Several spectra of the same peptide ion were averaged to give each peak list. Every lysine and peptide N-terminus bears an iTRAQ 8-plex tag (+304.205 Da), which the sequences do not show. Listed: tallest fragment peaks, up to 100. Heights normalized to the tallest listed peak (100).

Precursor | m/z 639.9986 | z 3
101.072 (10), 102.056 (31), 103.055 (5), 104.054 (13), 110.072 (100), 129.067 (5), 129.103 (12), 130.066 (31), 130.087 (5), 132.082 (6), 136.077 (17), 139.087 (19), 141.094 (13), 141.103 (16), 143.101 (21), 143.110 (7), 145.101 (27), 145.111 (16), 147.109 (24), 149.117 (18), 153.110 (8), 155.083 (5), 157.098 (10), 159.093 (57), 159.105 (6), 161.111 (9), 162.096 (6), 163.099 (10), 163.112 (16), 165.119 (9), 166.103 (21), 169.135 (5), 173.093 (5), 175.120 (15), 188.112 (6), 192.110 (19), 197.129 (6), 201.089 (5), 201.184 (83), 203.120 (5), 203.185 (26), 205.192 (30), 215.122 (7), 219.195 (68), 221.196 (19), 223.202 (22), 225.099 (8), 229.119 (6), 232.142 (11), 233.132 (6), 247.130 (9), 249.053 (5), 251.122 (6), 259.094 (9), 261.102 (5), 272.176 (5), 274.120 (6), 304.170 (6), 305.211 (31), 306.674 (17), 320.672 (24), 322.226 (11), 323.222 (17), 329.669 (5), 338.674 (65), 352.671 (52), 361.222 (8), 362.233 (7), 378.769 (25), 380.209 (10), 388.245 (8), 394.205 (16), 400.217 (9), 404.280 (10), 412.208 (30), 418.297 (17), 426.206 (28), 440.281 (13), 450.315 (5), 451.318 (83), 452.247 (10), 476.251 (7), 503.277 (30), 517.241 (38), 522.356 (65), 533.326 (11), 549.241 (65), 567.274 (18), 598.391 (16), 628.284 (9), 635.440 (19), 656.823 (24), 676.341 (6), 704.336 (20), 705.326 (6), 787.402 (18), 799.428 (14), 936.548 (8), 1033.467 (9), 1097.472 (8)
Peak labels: 451.318 [y1 +K] | 522.356 [y2 +A] | 635.440 [y3 +L] | 936.548 [y5 +DW] | 452.247 [b1 +M[Oxidation]] | 567.274 [b2 +D] | 704.336 [b3 +H] | 352.671 [b3++] | 426.206 [b4++ +F] | 1097.472 [b6 +MD] | 549.241 [b6++] | 503.277 [b2-CH4SO] | 787.402 [b4-CH4SO] | 1033.467 [b6-CH4SO] | 104.054 [imm. M] | 110.072 [imm. H] | 159.093 [imm. W] | 305.211 [cleaved tag]
Possible identities:
* M[Oxidation]DHFMDWLAK (prob. 99%)
Formula: C73[13C]14H132N20[15N]2O22S2
Share of listed intensity explained: 34%
Bonds covered: 9 of 9
Protein: Formate acetyltransferase 1 (pflB, P09373)
Residues: 480-489

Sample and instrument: The sample comes from Escherichia coli. MS/MS fragmentation: HCD.